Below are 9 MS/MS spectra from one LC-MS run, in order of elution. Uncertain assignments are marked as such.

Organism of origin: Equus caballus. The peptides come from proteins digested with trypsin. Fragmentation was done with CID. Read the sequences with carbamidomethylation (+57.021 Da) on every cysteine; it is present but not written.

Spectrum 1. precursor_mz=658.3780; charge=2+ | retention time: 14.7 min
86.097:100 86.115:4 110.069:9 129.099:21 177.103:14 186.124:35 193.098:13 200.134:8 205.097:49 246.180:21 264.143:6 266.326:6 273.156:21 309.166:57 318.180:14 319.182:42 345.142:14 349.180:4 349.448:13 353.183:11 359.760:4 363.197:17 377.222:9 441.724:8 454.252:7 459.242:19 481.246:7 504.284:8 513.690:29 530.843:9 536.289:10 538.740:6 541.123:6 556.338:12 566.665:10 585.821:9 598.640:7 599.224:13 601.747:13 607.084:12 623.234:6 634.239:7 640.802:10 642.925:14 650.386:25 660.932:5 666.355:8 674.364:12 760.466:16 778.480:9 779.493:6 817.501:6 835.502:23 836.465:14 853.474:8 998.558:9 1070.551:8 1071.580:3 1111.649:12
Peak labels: 246.18 [y2+ +VK], 650.39 [y6+], 778.48 [y7+ +K], 835.50 [y8+ +G], 998.56 [y9+ +Y], 1111.65 [y10+ +I], 556.34 [y10++], 205.10 [b2+ +GF], 318.18 [b3+ +I], 481.25 [b4+ +Y], 666.36 [b6+ +GK], 1070.55 [b10+], 177.10 [a2+], 86.10 [immonium L/I], 110.07 [immonium H]
Suggested sequence: GFIYGKPGHLVK
Assignment confidence: 99%
Molecular formula: C64H98N16O14 | Observed mass: 1314.741 Da

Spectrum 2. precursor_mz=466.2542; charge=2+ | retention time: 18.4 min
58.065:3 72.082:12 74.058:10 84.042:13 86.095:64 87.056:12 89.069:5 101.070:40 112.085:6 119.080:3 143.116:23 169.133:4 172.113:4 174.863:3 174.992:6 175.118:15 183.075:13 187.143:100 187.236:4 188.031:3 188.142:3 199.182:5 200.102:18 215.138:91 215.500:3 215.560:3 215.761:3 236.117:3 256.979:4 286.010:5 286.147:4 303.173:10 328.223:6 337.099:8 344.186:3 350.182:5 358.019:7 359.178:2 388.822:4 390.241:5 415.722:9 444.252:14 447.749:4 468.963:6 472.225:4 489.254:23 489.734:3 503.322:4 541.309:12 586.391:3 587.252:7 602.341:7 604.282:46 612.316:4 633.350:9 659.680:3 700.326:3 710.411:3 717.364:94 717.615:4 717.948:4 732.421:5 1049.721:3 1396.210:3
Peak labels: 175.12 [y1+ +R], 303.17 [y2+ +Q], 489.25 [y3+ +W], 604.28 [y4+ +D], 717.36 [y5+ +I], 415.72 [y6++ +L], 215.14 [b2+ +TL], 328.22 [b3+ +I], 286.15 [y2-NH3+], 472.23 [y3-NH3+], 587.25 [y4-NH3+], 350.18 [y5-H2O++], 187.14 [a2+], 74.06 [immonium T], 86.10 [immonium L/I], 101.07 [immonium Q], 112.09 [immonium R-NH3]
Suggested sequence: TLIDWQR
Assignment confidence: 99%
Molecular formula: C42H66N12O12 | Observed mass: 930.494 Da

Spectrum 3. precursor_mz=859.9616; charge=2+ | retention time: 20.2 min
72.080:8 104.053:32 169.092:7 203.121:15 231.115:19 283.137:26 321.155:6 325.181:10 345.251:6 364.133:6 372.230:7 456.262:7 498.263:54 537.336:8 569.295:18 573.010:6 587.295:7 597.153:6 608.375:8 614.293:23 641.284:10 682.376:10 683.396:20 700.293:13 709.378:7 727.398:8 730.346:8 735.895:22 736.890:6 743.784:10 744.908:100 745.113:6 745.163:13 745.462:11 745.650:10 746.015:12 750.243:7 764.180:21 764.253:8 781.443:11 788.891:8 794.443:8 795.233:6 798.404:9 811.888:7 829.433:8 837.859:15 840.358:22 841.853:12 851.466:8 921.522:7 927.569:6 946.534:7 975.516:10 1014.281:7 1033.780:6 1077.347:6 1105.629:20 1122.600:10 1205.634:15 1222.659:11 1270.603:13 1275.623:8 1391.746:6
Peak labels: 498.26 [y4+], 569.30 [y5+ +A], 682.38 [y6+ +I], 781.44 [y7+ +V], 1105.63 [y10+ +PVQ], 1391.75 [y13+ +ANT], 744.91 [y14++ +P], 794.44 [y15++ +V], 231.12 [b2+ +MV], 614.29 [b6+], 735.90 [y14-H2O++], 203.12 [a2+], 283.14 [PAN internal], 537.34 [PVQVI internal], 608.38 [PVQVIA internal], 72.08 [immonium V], 104.05 [immonium M]
Suggested sequence: MVPANTPVQVIAPPER
Assignment confidence: 99%
Molecular formula: C76H127N21O22S | Observed mass: 1717.909 Da

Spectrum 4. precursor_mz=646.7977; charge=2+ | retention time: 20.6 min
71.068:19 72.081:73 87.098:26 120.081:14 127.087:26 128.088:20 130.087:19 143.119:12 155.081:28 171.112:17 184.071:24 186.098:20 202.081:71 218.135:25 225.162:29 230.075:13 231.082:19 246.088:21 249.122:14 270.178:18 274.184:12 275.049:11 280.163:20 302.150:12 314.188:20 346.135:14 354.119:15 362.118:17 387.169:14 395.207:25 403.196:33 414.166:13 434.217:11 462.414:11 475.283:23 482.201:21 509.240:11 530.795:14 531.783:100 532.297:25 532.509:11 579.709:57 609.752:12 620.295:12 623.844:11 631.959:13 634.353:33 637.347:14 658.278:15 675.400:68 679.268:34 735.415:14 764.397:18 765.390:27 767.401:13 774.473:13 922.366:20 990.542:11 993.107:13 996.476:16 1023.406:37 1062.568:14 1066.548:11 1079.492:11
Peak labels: 679.27 [y5+], 922.37 [y7+ +GW], 1023.41 [y8+ +T], 171.11 [b2+ +GL], 270.18 [b3+ +V], 143.12 [a2+], 72.08 [immonium V]
Suggested sequence: GLVTGWEDMER
Assignment confidence: 90%
Molecular formula: C55H85N15O19S | Observed mass: 1291.581 Da
Probable co-eluting peptide: GPFTDVVTTNLK (2+, m/z 646.35): 155.08 [b2+], 302.15 [b3+], 403.20 [b4+], 475.28 [y4+], 675.40 [y6+], 990.54 [y9+]

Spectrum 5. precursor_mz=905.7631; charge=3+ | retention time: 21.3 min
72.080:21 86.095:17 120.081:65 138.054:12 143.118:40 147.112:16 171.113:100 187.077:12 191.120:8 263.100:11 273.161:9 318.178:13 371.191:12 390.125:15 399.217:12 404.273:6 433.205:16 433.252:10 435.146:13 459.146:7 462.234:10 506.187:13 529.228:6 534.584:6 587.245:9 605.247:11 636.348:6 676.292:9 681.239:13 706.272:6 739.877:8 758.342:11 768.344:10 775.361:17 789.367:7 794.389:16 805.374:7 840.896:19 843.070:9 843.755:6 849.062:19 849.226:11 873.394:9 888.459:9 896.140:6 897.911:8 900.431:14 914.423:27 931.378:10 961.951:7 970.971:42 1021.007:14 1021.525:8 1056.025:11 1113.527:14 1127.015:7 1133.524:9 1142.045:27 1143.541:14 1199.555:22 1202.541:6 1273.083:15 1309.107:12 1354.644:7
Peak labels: 147.11 [y1+ +K], 739.88 [y13++], 840.90 [y15++ +SD], 914.42 [y16++ +F], 970.97 [y17++ +L], 1056.03 [y19++ +AV], 1113.53 [y20++ +D], 1142.05 [y21++ +G], 1199.56 [y22++ +D], 1273.08 [y23++ +F], 849.06 [y23+++], 171.11 [b2+ +VA], 318.18 [b3+ +F], 433.21 [b4+ +D], 605.25 [b6+ +GD], 676.29 [b7+ +A], 775.36 [b8+ +V], 888.46 [b9+ +L], 961.95 [y17-H2O++], 587.25 [b6-H2O+], 1133.52 [b21-H2O++], 143.12 [a2+], 263.10 [FD internal], 435.15 [FDGD internal], 72.08 [immonium V], 86.10 [immonium L/I], 120.08 [immonium F]
Suggested sequence: VAFDGDAVLFSDESDHIAKEHGLDK
Assignment confidence: 90%
Molecular formula: C119H179N31O42 | Observed mass: 2714.267 Da

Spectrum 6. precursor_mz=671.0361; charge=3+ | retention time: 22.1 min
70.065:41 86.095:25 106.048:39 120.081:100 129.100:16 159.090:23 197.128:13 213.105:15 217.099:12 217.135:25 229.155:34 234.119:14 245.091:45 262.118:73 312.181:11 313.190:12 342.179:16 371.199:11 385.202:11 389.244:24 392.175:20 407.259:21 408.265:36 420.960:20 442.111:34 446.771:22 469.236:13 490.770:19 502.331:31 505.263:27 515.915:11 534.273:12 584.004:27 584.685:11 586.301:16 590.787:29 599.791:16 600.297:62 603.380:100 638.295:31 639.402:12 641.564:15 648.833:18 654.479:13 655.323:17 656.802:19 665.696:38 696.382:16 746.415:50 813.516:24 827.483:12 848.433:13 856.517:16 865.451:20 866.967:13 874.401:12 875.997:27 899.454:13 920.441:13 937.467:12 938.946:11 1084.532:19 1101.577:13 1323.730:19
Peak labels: 389.24 [y3+ +TIR], 502.33 [y4+ +L], 603.38 [y5+ +T], 813.52 [y7+ +PI], 407.26 [y7++], 262.12 [b2+ +FN], 385.20 [b7++], 1084.53 [b10+ +IDS], 599.79 [b11++ +N], 866.97 [y16-NH3++], 245.09 [b2-NH3+], 655.32 [b6-NH3+], 865.45 [b8-NH3+], 590.79 [b11-H2O++], 234.12 [a2+], 639.40 [PITLTI internal], 70.07 [immonium P], 86.10 [immonium L/I], 120.08 [immonium F]
Suggested sequence: FNPNKAPIDSNPITLTIR
Assignment confidence: 90%
Molecular formula: C90H147N25O27 | Observed mass: 2010.086 Da

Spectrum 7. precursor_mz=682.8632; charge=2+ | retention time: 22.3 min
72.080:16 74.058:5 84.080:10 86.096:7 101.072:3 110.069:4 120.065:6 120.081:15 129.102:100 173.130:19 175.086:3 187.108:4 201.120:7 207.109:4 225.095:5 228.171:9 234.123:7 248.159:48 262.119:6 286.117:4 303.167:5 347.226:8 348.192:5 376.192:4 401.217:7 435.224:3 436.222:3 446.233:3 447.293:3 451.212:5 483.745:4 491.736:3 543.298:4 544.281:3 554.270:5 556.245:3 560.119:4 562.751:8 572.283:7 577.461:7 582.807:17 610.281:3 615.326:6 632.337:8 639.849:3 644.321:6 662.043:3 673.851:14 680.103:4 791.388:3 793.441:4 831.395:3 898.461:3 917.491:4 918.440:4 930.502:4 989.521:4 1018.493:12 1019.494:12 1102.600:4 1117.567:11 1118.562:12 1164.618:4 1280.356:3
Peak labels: 248.16 [y2+ +TK], 228.17 [b2+ +KV], 1117.57 [b9+], 129.10 [y1-H2O+], 673.85 [precursor-H2O++], 72.08 [immonium V], 84.08 [immonium K-NH3], 86.10 [immonium L/I], 110.07 [immonium H], 1118.56 [b9+ 13C]
Suggested sequence: KVDHYLTPYTK
Assignment confidence: 60%
Alternative assignments: other - 40%
Observed mass: 1363.712 Da

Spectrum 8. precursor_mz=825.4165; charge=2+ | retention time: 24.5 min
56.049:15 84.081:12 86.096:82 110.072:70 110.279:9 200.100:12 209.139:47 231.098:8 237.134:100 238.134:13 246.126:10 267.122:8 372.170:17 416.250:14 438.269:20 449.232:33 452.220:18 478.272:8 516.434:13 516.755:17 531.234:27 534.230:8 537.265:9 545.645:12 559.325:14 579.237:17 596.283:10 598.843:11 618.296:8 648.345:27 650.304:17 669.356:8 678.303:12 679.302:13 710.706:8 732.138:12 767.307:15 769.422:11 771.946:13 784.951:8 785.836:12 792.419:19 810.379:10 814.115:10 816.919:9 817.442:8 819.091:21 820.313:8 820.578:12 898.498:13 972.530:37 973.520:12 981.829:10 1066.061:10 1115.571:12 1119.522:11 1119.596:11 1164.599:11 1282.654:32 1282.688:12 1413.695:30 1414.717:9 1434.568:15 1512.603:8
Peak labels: 972.53 [y9+], 1119.60 [y10+ +F], 1282.65 [y11+ +Y], 1413.70 [y12+ +M], 237.13 [b2+ +HV], 531.23 [b4+ +MY], 678.30 [b5+ +F], 452.22 [b7++ +PQ], 1115.57 [b9+ +IV], 209.14 [a2+], 816.92 [precursor-NH3++], 438.27 [PQIV internal], 86.10 [immonium L/I], 110.07 [immonium H]
Suggested sequence: HVMYFPQIVSMAAR
Assignment confidence: 90%
Molecular formula: C75H116N20O18S2 | Observed mass: 1648.818 Da

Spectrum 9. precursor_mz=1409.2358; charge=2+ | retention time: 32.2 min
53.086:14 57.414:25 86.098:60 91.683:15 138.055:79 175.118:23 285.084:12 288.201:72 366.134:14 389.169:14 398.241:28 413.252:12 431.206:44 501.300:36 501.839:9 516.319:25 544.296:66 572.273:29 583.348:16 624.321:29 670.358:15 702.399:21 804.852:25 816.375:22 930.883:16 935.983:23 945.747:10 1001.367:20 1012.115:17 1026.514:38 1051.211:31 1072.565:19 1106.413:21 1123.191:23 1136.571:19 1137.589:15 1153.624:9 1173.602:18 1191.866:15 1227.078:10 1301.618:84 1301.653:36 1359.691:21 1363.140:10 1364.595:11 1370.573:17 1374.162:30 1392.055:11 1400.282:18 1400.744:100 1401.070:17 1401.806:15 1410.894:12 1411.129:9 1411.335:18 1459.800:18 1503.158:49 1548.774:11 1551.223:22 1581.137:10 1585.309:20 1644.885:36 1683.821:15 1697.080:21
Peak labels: 175.12 [y1+ +R], 288.20 [y2+ +L], 516.32 [y4+ +LD], 702.40 [y5+ +W], 1644.89 [y14+], 1137.59 [y19++], 431.21 [b4+], 544.30 [b5+ +I], 1072.57 [b9+], 1173.60 [b10+ +T], 1359.69 [b12+ +GE], 1400.74 [precursor-NH3++], 86.10 [immonium L/I]
Suggested sequence: ETTVIWDKVTGEPLYNAVVWLDLR
Assignment confidence: 90%
Molecular formula: C131H201N31O38 | Observed mass: 2816.457 Da